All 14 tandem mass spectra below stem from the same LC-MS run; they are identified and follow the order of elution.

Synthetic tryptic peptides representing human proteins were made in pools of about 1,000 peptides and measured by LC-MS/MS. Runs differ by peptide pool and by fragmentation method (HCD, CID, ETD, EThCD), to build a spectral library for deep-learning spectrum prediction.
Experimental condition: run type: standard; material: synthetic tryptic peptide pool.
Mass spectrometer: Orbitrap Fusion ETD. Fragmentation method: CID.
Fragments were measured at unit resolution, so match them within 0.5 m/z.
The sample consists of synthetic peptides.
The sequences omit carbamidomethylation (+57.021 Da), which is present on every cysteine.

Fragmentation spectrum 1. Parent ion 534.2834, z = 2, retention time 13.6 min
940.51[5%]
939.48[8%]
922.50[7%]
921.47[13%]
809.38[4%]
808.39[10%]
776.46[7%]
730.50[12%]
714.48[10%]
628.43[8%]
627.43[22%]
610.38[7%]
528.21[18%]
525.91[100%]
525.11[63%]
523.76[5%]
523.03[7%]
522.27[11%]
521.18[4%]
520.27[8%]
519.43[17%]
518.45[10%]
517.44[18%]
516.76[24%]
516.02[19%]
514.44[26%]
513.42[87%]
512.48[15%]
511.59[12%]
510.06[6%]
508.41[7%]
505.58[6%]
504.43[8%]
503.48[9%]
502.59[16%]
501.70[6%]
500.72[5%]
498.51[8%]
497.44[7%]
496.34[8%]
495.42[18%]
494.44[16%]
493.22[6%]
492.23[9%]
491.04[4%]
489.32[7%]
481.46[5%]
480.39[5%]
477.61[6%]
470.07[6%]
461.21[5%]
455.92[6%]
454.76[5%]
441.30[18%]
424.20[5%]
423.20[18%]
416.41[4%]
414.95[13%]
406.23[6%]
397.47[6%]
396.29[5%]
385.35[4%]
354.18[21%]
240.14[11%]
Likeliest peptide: (pyro)-QQNSNPRLK, probability 99%
Modifications: cyclisation to pyroglutamate on the N-terminus | Precursor neutral mass: 1066.552 Da
Assignments:
940.51[5%] ?
939.48[8%] ?
922.50[7%] b8 13C
921.47[13%] b8
809.38[4%] b7 13C
808.39[10%] b7
776.46[7%] ?
730.50[12%] ?
714.48[10%] y6
628.43[8%] y5 13C
627.43[22%] y5
610.38[7%] y5-NH3
528.21[18%] ?
525.91[100%] ?
525.11[63%] precursor-H2O²⁺
523.76[5%] ?
523.03[7%] ?
522.27[11%] ?
521.18[4%] ?
520.27[8%] ?
519.43[17%] ?
518.45[10%] ?
517.44[18%] ?
516.76[24%] ?
516.02[19%] ?
514.44[26%] y4 13C
513.42[87%] y4
512.48[15%] ?
511.59[12%] ?
510.06[6%] ?
508.41[7%] ?
505.58[6%] ?
504.43[8%] ?
503.48[9%] ?
502.59[16%] ?
501.70[6%] ?
500.72[5%] ?
498.51[8%] ?
497.44[7%] ?
496.34[8%] ?
495.42[18%] y4-H2O
494.44[16%] ?
493.22[6%] ?
492.23[9%] ?
491.04[4%] ?
489.32[7%] ?
481.46[5%] ?
480.39[5%] ?
477.61[6%] ?
470.07[6%] ?
461.21[5%] ?
455.92[6%] ?
454.76[5%] ?
441.30[18%] b4
424.20[5%] ?
423.20[18%] b4-H2O
416.41[4%] y3
414.95[13%] y7²⁺
406.23[6%] ?
397.47[6%] ?
396.29[5%] ?
385.35[4%] ?
354.18[21%] b3
240.14[11%] b2

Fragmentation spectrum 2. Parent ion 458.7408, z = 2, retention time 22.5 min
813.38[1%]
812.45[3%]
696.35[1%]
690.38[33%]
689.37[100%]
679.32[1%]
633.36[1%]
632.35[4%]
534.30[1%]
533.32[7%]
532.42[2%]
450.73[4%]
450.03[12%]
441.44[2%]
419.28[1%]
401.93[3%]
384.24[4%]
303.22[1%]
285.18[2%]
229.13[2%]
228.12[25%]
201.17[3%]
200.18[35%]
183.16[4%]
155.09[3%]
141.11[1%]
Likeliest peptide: NIGVDDVGK, probability 99%
Modifications: none | Precursor neutral mass: 915.467 Da
Assignments:
813.38[1%] ?
812.45[3%] ?
696.35[1%] b7-NH3
690.38[33%] y7 13C
689.37[100%] y7
679.32[1%] ?
633.36[1%] y6 13C
632.35[4%] y6
534.30[1%] y5 13C
533.32[7%] y5
532.42[2%] ?
450.73[4%] ?
450.03[12%] precursor-H2O²⁺
441.44[2%] ?
419.28[1%] ?
401.93[3%] y8²⁺
384.24[4%] b4
303.22[1%] y3
285.18[2%] ?
229.13[2%] ?
228.12[25%] b2
201.17[3%] ?
200.18[35%] a2
183.16[4%] ?
155.09[3%] ?
141.11[1%] ?

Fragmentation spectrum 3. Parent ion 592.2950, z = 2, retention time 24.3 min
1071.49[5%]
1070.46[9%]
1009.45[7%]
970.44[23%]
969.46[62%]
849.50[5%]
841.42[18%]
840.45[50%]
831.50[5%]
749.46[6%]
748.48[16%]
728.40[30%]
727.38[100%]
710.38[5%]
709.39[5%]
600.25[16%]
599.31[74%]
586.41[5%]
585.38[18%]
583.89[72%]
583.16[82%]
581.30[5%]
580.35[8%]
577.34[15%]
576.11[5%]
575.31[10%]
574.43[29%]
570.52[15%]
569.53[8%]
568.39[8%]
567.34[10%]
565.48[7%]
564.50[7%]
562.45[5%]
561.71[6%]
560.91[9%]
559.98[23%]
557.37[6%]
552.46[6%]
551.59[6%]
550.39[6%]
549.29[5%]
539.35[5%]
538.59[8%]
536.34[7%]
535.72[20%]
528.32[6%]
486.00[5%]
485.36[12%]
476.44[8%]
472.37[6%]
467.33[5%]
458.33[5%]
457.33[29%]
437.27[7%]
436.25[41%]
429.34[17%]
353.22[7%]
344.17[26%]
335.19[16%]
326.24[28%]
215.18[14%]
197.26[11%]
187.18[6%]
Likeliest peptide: ITEIQYTCR, probability 99%
Modifications: only the fixed ones | Precursor neutral mass: 1182.575 Da
Assignments:
1071.49[5%] y8 13C
1070.46[9%] y8
1009.45[7%] b8
970.44[23%] y7 13C
969.46[62%] y7
849.50[5%] b7
841.42[18%] y6 13C
840.45[50%] y6
831.50[5%] b7-H2O
749.46[6%] b6 13C
748.48[16%] b6
728.40[30%] y5 13C
727.38[100%] y5
710.38[5%] ?
709.39[5%] y5-H2O
600.25[16%] y4 13C
599.31[74%] y4
586.41[5%] b5 13C
585.38[18%] b5
583.89[72%] ?
583.16[82%] precursor-H2O²⁺
581.30[5%] ?
580.35[8%] ?
577.34[15%] ?
576.11[5%] ?
575.31[10%] ?
574.43[29%] ?
570.52[15%] ?
569.53[8%] ?
568.39[8%] ?
567.34[10%] b5-H2O
565.48[7%] ?
564.50[7%] ?
562.45[5%] ?
561.71[6%] ?
560.91[9%] ?
559.98[23%] ?
557.37[6%] a5
552.46[6%] ?
551.59[6%] ?
550.39[6%] ?
549.29[5%] ?
539.35[5%] ?
538.59[8%] ?
536.34[7%] ?
535.72[20%] y8²⁺
528.32[6%] ?
486.00[5%] ?
485.36[12%] y7²⁺
476.44[8%] ?
472.37[6%] ?
467.33[5%] ?
458.33[5%] b4 13C
457.33[29%] b4
437.27[7%] y3 13C
436.25[41%] y3
429.34[17%] a4
353.22[7%] ?
344.17[26%] b3
335.19[16%] y2
326.24[28%] b3-H2O
215.18[14%] b2
197.26[11%] b2-H2O
187.18[6%] a2

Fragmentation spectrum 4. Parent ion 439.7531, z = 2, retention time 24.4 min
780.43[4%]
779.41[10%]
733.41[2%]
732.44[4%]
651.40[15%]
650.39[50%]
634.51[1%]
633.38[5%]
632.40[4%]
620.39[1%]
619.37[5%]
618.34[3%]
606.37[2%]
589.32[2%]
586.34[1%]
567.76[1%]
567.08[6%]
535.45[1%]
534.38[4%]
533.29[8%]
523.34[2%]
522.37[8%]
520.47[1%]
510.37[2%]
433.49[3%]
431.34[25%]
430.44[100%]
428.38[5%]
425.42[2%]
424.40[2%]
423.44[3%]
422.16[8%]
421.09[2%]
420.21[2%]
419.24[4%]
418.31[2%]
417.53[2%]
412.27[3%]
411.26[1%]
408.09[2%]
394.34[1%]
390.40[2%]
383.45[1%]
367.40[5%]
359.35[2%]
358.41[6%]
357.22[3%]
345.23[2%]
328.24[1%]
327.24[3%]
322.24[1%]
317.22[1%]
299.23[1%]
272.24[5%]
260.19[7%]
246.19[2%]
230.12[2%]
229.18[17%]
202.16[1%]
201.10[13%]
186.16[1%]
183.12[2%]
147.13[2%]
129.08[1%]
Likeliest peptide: VEQYVLK, probability 99%
Modifications: none | Precursor neutral mass: 877.492 Da
Assignments:
780.43[4%] y6 13C
779.41[10%] y6
733.41[2%] b6 13C
732.44[4%] b6
651.40[15%] y5 13C
650.39[50%] y5
634.51[1%] y5-NH3 13C
633.38[5%] y5-NH3
632.40[4%] y5-H2O
620.39[1%] b5 13C
619.37[5%] b5
618.34[3%] ?
606.37[2%] ?
589.32[2%] ?
586.34[1%] ?
567.76[1%] ?
567.08[6%] ?
535.45[1%] ?
534.38[4%] ?
533.29[8%] ?
523.34[2%] y4 13C
522.37[8%] y4
520.47[1%] ?
510.37[2%] ?
433.49[3%] ?
431.34[25%] ?
430.44[100%] precursor-H2O²⁺
428.38[5%] ?
425.42[2%] ?
424.40[2%] ?
423.44[3%] ?
422.16[8%] ?
421.09[2%] ?
420.21[2%] ?
419.24[4%] ?
418.31[2%] ?
417.53[2%] ?
412.27[3%] ?
411.26[1%] ?
408.09[2%] ?
394.34[1%] ?
390.40[2%] ?
383.45[1%] ?
367.40[5%] ?
359.35[2%] y3
358.41[6%] ?
357.22[3%] b3
345.23[2%] ?
328.24[1%] ?
327.24[3%] ?
322.24[1%] ?
317.22[1%] ?
299.23[1%] ?
272.24[5%] ?
260.19[7%] y2
246.19[2%] ?
230.12[2%] ?
229.18[17%] b2
202.16[1%] ?
201.10[13%] a2
186.16[1%] ?
183.12[2%] ?
147.13[2%] ?
129.08[1%] ?

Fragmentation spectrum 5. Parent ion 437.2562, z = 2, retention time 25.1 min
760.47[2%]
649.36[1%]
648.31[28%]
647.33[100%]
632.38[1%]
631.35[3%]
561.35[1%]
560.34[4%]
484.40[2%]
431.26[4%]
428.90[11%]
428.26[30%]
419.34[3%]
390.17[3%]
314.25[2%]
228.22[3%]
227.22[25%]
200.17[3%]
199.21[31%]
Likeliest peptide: LISGLGGEK, probability 99%
Modifications: none | Precursor neutral mass: 872.498 Da
Assignments:
760.47[2%] y8
649.36[1%] ?
648.31[28%] y7 13C
647.33[100%] y7
632.38[1%] ?
631.35[3%] ?
561.35[1%] y6 13C
560.34[4%] y6
484.40[2%] b5
431.26[4%] ?
428.90[11%] ?
428.26[30%] precursor-H2O²⁺
419.34[3%] ?
390.17[3%] y4
314.25[2%] b3
228.22[3%] ?
227.22[25%] b2
200.17[3%] ?
199.21[31%] a2

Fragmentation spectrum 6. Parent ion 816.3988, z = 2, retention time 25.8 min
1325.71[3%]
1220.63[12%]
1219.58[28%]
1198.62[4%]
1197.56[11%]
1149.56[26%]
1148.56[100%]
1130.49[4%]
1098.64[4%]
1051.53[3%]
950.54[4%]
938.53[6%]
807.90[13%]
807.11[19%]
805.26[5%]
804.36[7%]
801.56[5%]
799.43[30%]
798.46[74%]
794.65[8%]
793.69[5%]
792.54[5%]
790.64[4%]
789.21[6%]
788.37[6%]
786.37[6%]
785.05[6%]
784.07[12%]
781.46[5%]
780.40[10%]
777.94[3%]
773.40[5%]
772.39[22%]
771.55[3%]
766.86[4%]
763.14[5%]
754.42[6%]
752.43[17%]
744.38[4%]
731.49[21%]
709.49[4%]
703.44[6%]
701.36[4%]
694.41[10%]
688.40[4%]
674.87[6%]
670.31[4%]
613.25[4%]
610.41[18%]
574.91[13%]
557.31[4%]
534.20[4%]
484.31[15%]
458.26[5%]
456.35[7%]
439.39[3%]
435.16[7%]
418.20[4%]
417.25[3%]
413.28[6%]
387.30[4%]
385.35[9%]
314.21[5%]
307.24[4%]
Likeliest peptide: VALEAPTQQCVQCK, probability 99%
Modifications: only the fixed ones | Precursor neutral mass: 1630.783 Da
Assignments:
1325.71[3%] b12
1220.63[12%] y10 13C
1219.58[28%] y10
1198.62[4%] b11 13C
1197.56[11%] b11
1149.56[26%] y9 13C
1148.56[100%] y9
1130.49[4%] y9-H2O
1098.64[4%] b10
1051.53[3%] y8
950.54[4%] y7
938.53[6%] b9
807.90[13%] ?
807.11[19%] ?
805.26[5%] ?
804.36[7%] y6-H2O
801.56[5%] ?
799.43[30%] ?
798.46[74%] ?
794.65[8%] ?
793.69[5%] ?
792.54[5%] b8-H2O
790.64[4%] ?
789.21[6%] ?
788.37[6%] ?
786.37[6%] ?
785.05[6%] ?
784.07[12%] ?
781.46[5%] ?
780.40[10%] ?
777.94[3%] ?
773.40[5%] ?
772.39[22%] ?
771.55[3%] ?
766.86[4%] y13²⁺
763.14[5%] ?
754.42[6%] ?
752.43[17%] ?
744.38[4%] ?
731.49[21%] y12²⁺
709.49[4%] ?
703.44[6%] ?
701.36[4%] ?
694.41[10%] y5
688.40[4%] ?
674.87[6%] y11²⁺
670.31[4%] ?
613.25[4%] ?
610.41[18%] y10²⁺
574.91[13%] y9²⁺
557.31[4%] ?
534.20[4%] y4
484.31[15%] b5
458.26[5%] ?
456.35[7%] a5
439.39[3%] ?
435.16[7%] y3
418.20[4%] y3-NH3
417.25[3%] y3-H2O
413.28[6%] b4
387.30[4%] ?
385.35[9%] a4
314.21[5%] ?
307.24[4%] y2

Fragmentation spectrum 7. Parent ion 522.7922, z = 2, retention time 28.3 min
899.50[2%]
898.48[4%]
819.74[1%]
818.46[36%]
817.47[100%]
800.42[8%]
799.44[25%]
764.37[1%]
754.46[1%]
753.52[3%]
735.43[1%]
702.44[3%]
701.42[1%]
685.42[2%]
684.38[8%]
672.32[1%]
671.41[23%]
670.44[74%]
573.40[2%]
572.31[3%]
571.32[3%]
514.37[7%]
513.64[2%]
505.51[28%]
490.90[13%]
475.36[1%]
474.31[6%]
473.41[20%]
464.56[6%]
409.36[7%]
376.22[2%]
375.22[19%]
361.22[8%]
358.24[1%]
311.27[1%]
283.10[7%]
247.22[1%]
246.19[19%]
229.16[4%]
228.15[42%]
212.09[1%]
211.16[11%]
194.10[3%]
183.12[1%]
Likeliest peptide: VQM(ox)PVLDVK, probability 99%
Modifications: oxidation on M3 | Precursor neutral mass: 1043.570 Da
Assignments:
899.50[2%] b8 13C
898.48[4%] b8
819.74[1%] ?
818.46[36%] y7 13C
817.47[100%] y7
800.42[8%] ?
799.44[25%] b7
764.37[1%] ?
754.46[1%] ?
753.52[3%] ?
735.43[1%] ?
702.44[3%] ?
701.42[1%] ?
685.42[2%] b6 13C
684.38[8%] b6
672.32[1%] ?
671.41[23%] y6 13C
670.44[74%] y6
573.40[2%] ?
572.31[3%] ?
571.32[3%] b5
514.37[7%] ?
513.64[2%] ?
505.51[28%] ?
490.90[13%] ?
475.36[1%] ?
474.31[6%] ?
473.41[20%] y8²⁺
464.56[6%] ?
409.36[7%] y7²⁺
376.22[2%] b3 13C
375.22[19%] b3
361.22[8%] y3
358.24[1%] ?
311.27[1%] ?
283.10[7%] ?
247.22[1%] ?
246.19[19%] y2
229.16[4%] ?
228.15[42%] b2
212.09[1%] ?
211.16[11%] b2-NH3
194.10[3%] ?
183.12[1%] ?

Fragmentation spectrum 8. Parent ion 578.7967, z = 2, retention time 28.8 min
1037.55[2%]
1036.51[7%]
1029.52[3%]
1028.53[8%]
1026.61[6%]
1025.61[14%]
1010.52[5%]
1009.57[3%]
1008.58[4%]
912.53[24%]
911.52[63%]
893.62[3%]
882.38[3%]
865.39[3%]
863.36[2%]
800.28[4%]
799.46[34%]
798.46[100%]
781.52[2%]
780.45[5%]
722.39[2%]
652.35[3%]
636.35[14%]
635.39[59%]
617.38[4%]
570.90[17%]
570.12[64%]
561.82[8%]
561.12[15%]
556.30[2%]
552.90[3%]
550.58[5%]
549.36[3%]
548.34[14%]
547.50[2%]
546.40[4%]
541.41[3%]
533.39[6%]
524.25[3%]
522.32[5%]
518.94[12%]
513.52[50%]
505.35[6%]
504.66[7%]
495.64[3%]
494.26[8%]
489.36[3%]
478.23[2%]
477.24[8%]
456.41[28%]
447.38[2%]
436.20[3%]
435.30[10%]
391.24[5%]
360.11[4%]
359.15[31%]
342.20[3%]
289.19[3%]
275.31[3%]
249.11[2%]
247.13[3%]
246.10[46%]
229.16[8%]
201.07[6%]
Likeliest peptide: MNLYSLCKK, probability 99%
Modifications: only the fixed ones | Precursor neutral mass: 1155.579 Da
Assignments:
1037.55[2%] ?
1036.51[7%] ?
1029.52[3%] ?
1028.53[8%] ?
1026.61[6%] y8 13C
1025.61[14%] y8
1010.52[5%] b8
1009.57[3%] y8-NH3 13C
1008.58[4%] y8-NH3
912.53[24%] y7 13C
911.52[63%] y7
893.62[3%] ?
882.38[3%] b7
865.39[3%] b7-NH3
863.36[2%] ?
800.28[4%] ?
799.46[34%] y6 13C
798.46[100%] y6
781.52[2%] y6-H2O 13C
780.45[5%] y6-H2O
722.39[2%] b6
652.35[3%] ?
636.35[14%] y5 13C
635.39[59%] y5
617.38[4%] y5-H2O
570.90[17%] ?
570.12[64%] precursor-H2O²⁺
561.82[8%] ?
561.12[15%] ?
556.30[2%] ?
552.90[3%] ?
550.58[5%] ?
549.36[3%] y4 13C
548.34[14%] y4
547.50[2%] ?
546.40[4%] ?
541.41[3%] ?
533.39[6%] ?
524.25[3%] ?
522.32[5%] b4
518.94[12%] ?
513.52[50%] y8²⁺
505.35[6%] ?
504.66[7%] ?
495.64[3%] ?
494.26[8%] a4
489.36[3%] ?
478.23[2%] ?
477.24[8%] ?
456.41[28%] y7²⁺
447.38[2%] ?
436.20[3%] y3 13C
435.30[10%] y3
391.24[5%] ?
360.11[4%] b3 13C
359.15[31%] b3
342.20[3%] b3-NH3
289.19[3%] ?
275.31[3%] y2
249.11[2%] ?
247.13[3%] ?
246.10[46%] b2
229.16[8%] b2-NH3
201.07[6%] ?

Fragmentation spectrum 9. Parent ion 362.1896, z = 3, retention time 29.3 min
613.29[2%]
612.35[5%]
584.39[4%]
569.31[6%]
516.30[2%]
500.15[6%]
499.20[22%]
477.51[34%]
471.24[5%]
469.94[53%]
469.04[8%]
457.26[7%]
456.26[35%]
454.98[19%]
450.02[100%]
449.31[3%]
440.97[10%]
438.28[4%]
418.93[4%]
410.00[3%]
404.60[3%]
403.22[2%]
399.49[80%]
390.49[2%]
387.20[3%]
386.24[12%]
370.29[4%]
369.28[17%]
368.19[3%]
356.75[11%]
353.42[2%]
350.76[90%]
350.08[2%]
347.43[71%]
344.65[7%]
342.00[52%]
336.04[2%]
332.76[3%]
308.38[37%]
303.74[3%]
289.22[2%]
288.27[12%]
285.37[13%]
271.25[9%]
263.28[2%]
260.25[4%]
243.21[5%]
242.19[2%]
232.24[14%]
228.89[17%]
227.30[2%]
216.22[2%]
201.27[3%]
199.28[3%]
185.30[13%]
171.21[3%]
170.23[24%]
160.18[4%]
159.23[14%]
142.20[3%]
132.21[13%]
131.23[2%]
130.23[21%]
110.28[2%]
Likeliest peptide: WTDILSHGR, probability 99%
Modifications: none | Precursor neutral mass: 1083.547 Da
Assignments:
613.29[2%] ?
612.35[5%] ?
584.39[4%] ?
569.31[6%] y5
516.30[2%] b4
500.15[6%] ?
499.20[22%] ?
477.51[34%] ?
471.24[5%] ?
469.94[53%] ?
469.04[8%] ?
457.26[7%] y4 13C
456.26[35%] y4
454.98[19%] ?
450.02[100%] y8²⁺
449.31[3%] ?
440.97[10%] y8-H2O²⁺
438.28[4%] ?
418.93[4%] ?
410.00[3%] ?
404.60[3%] ?
403.22[2%] b3
399.49[80%] y7²⁺
390.49[2%] ?
387.20[3%] ?
386.24[12%] ?
370.29[4%] y3 13C
369.28[17%] y3
368.19[3%] ?
356.75[11%] ?
353.42[2%] ?
350.76[90%] ?
350.08[2%] ?
347.43[71%] ?
344.65[7%] ?
342.00[52%] y6²⁺
336.04[2%] ?
332.76[3%] ?
308.38[37%] ?
303.74[3%] ?
289.22[2%] ?
288.27[12%] b2
285.37[13%] y5²⁺
271.25[9%] ?
263.28[2%] ?
260.25[4%] a2
243.21[5%] ?
242.19[2%] ?
232.24[14%] y2
228.89[17%] y4²⁺
227.30[2%] ?
216.22[2%] ?
201.27[3%] ?
199.28[3%] ?
185.30[13%] y3²⁺
171.21[3%] ?
170.23[24%] ?
160.18[4%] ?
159.23[14%] Imm-W
142.20[3%] ?
132.21[13%] ?
131.23[2%] ?
130.23[21%] ?
110.28[2%] ?

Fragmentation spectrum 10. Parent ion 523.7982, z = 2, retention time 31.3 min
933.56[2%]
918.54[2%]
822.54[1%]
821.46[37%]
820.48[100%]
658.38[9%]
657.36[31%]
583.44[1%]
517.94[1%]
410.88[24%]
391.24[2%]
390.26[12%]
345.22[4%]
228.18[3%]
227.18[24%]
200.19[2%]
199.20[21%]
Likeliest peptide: IIYPNDLAK, probability 90%
Modifications: none | Precursor neutral mass: 1045.582 Da
Assignments:
933.56[2%] y8
918.54[2%] ?
822.54[1%] ?
821.46[37%] y7 13C
820.48[100%] y7
658.38[9%] y6 13C
657.36[31%] y6
583.44[1%] b5-H2O
517.94[1%] ?
410.88[24%] y7²⁺
391.24[2%] b3 13C
390.26[12%] b3
345.22[4%] ?
228.18[3%] ?
227.18[24%] b2
200.19[2%] ?
199.20[21%] a2

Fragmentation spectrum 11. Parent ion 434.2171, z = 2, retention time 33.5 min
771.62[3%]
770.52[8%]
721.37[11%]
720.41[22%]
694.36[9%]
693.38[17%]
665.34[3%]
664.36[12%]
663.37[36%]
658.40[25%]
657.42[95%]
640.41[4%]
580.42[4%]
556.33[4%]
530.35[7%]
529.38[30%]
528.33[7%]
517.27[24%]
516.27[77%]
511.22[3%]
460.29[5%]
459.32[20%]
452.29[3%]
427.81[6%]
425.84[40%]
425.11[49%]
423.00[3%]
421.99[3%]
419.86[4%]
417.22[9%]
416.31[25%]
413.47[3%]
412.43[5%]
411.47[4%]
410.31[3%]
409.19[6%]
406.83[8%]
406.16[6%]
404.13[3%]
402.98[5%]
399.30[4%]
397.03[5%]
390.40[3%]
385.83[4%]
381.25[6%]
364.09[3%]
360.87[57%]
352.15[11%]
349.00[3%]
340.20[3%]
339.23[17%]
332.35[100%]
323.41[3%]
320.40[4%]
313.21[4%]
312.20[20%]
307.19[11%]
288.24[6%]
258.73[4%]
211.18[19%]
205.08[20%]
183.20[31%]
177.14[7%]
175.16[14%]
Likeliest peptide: FGFGFHR, probability 99%
Modifications: none | Precursor neutral mass: 866.420 Da
Assignments:
771.62[3%] ?
770.52[8%] ?
721.37[11%] y6 13C
720.41[22%] y6
694.36[9%] b6 13C
693.38[17%] b6
665.34[3%] ?
664.36[12%] y5 13C
663.37[36%] y5
658.40[25%] ?
657.42[95%] ?
640.41[4%] ?
580.42[4%] ?
556.33[4%] b5
530.35[7%] ?
529.38[30%] ?
528.33[7%] a5
517.27[24%] y4 13C
516.27[77%] y4
511.22[3%] ?
460.29[5%] y3 13C
459.32[20%] y3
452.29[3%] ?
427.81[6%] ?
425.84[40%] ?
425.11[49%] precursor-H2O²⁺
423.00[3%] ?
421.99[3%] ?
419.86[4%] ?
417.22[9%] ?
416.31[25%] ?
413.47[3%] ?
412.43[5%] ?
411.47[4%] ?
410.31[3%] ?
409.19[6%] b4
406.83[8%] ?
406.16[6%] ?
404.13[3%] ?
402.98[5%] ?
399.30[4%] ?
397.03[5%] ?
390.40[3%] ?
385.83[4%] ?
381.25[6%] a4
364.09[3%] ?
360.87[57%] y6²⁺
352.15[11%] b3
349.00[3%] ?
340.20[3%] ?
339.23[17%] ?
332.35[100%] y5²⁺
323.41[3%] ?
320.40[4%] ?
313.21[4%] ?
312.20[20%] y2
307.19[11%] ?
288.24[6%] ?
258.73[4%] ?
211.18[19%] ?
205.08[20%] b2
183.20[31%] ?
177.14[7%] a2
175.16[14%] y1

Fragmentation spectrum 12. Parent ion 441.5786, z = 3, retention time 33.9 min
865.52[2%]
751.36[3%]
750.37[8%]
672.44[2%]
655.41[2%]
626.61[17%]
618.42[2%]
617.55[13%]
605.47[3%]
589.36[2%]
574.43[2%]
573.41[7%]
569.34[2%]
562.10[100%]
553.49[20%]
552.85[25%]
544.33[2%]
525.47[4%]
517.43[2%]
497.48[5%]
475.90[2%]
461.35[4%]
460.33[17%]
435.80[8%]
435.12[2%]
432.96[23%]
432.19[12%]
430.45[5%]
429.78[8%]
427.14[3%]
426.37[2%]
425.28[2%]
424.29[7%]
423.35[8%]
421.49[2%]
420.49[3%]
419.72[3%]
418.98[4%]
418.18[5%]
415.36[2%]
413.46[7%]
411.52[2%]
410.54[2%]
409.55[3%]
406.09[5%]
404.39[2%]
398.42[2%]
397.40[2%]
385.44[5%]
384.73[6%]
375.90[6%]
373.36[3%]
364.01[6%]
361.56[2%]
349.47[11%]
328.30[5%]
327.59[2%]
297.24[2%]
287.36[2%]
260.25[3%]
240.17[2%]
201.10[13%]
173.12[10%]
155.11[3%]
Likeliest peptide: AEEKYEISLLK, probability 99%
Modifications: none | Precursor neutral mass: 1321.714 Da
Assignments:
865.52[2%] y7
751.36[3%] b6 13C
750.37[8%] b6
672.44[2%] ?
655.41[2%] ?
626.61[17%] y10²⁺
618.42[2%] ?
617.55[13%] y10-H2O²⁺
605.47[3%] ?
589.36[2%] ?
574.43[2%] y5 13C
573.41[7%] y5
569.34[2%] ?
562.10[100%] y9²⁺
553.49[20%] ?
552.85[25%] y9-H2O²⁺
544.33[2%] ?
525.47[4%] ?
517.43[2%] ?
497.48[5%] y8²⁺
475.90[2%] ?
461.35[4%] y4 13C
460.33[17%] y4
435.80[8%] precursor-H2O³⁺
435.12[2%] ?
432.96[23%] ?
432.19[12%] b7²⁺
430.45[5%] ?
429.78[8%] ?
427.14[3%] ?
426.37[2%] ?
425.28[2%] ?
424.29[7%] ?
423.35[8%] ?
421.49[2%] ?
420.49[3%] ?
419.72[3%] ?
418.98[4%] ?
418.18[5%] ?
415.36[2%] ?
413.46[7%] ?
411.52[2%] ?
410.54[2%] ?
409.55[3%] ?
406.09[5%] ?
404.39[2%] ?
398.42[2%] ?
397.40[2%] ?
385.44[5%] ?
384.73[6%] ?
375.90[6%] ?
373.36[3%] y3
364.01[6%] ?
361.56[2%] ?
349.47[11%] ?
328.30[5%] ?
327.59[2%] ?
297.24[2%] ?
287.36[2%] y5²⁺
260.25[3%] y2
240.17[2%] ?
201.10[13%] b2
173.12[10%] a2
155.11[3%] ?

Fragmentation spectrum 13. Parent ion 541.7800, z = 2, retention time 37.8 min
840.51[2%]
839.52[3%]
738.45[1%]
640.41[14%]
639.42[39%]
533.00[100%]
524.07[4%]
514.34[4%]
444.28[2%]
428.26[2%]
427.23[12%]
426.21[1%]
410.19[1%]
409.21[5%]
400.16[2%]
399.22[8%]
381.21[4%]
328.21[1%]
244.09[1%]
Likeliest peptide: QDTVPFTFK, probability 90%
Modifications: none | Precursor neutral mass: 1081.545 Da
Assignments:
840.51[2%] y7 13C
839.52[3%] y7
738.45[1%] ?
640.41[14%] y5 13C
639.42[39%] y5
533.00[100%] precursor-H2O²⁺
524.07[4%] ?
514.34[4%] ?
444.28[2%] b4
428.26[2%] b4-NH3 13C
427.23[12%] b4-NH3
426.21[1%] b4-H2O
410.19[1%] ?
409.21[5%] ?
400.16[2%] ?
399.22[8%] ?
381.21[4%] ?
328.21[1%] b3-NH3
244.09[1%] ?

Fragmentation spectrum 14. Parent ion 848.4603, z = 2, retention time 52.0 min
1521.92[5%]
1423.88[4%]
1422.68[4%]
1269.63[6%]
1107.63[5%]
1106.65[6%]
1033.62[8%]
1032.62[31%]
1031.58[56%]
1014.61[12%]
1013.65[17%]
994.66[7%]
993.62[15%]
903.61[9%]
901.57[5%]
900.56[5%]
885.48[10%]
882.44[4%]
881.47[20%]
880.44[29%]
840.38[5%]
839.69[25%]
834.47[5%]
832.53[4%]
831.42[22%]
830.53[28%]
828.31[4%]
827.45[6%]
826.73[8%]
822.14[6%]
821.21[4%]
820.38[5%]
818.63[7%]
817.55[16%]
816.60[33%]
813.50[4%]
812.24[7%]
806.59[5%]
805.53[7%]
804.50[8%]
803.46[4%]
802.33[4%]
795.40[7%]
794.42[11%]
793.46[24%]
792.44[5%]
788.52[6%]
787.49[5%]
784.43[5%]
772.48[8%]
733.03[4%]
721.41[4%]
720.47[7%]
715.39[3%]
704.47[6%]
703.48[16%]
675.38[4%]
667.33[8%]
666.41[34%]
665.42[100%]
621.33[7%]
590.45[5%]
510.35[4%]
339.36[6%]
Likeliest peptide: IAEIYILSQPFM(ox)VR, probability 99%
Modifications: oxidation on M12 | Precursor neutral mass: 1694.906 Da
Assignments:
1521.92[5%] b13
1423.88[4%] b12 13C
1422.68[4%] b12
1269.63[6%] y10
1107.63[5%] y9 13C
1106.65[6%] y9
1033.62[8%] ?
1032.62[31%] b9 13C
1031.58[56%] b9
1014.61[12%] ?
1013.65[17%] b9-H2O
994.66[7%] y8 13C
993.62[15%] y8
903.61[9%] b8
901.57[5%] ?
900.56[5%] ?
885.48[10%] b8-H2O
882.44[4%] ?
881.47[20%] y7 13C
880.44[29%] y7
840.38[5%] ?
839.69[25%] precursor-H2O²⁺
834.47[5%] ?
832.53[4%] ?
831.42[22%] ?
830.53[28%] ?
828.31[4%] ?
827.45[6%] ?
826.73[8%] ?
822.14[6%] ?
821.21[4%] ?
820.38[5%] ?
818.63[7%] ?
817.55[16%] b7 13C
816.60[33%] b7
813.50[4%] ?
812.24[7%] ?
806.59[5%] ?
805.53[7%] ?
804.50[8%] ?
803.46[4%] ?
802.33[4%] ?
795.40[7%] ?
794.42[11%] y6 13C
793.46[24%] y6
792.44[5%] ?
788.52[6%] a7
787.49[5%] ?
784.43[5%] ?
772.48[8%] ?
733.03[4%] ?
721.41[4%] ?
720.47[7%] ?
715.39[3%] ?
704.47[6%] b6 13C
703.48[16%] b6
675.38[4%] a6
667.33[8%] ?
666.41[34%] y5 13C
665.42[100%] y5
621.33[7%] ?
590.45[5%] b5
510.35[4%] ?
339.36[6%] ?